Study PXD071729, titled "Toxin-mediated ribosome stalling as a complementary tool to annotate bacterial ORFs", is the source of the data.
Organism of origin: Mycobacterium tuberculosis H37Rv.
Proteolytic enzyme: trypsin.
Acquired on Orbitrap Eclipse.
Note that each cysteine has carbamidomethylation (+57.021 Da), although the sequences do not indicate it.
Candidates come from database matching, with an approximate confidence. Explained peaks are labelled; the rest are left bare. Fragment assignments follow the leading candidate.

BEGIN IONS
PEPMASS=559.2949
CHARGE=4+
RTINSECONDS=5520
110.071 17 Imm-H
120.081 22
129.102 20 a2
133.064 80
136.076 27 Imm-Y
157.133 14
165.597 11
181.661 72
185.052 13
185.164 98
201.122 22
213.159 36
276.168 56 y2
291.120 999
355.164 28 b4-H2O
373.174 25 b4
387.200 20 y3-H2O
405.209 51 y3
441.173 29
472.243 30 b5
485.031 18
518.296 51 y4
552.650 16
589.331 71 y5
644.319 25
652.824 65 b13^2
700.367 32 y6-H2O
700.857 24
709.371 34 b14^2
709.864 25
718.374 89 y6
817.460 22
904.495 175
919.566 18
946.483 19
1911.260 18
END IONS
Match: VGDTVVYPHHGAALVEAIETR, strong
Molecular formula: C99H156N28O31
Precursor error: +0.6 ppm
Share of listed intensity explained: 26%
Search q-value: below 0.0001
Species: Mycobacterium tuberculosis
Residues whose order the peaks leave open: V1-T4, V6-A13, T20-R21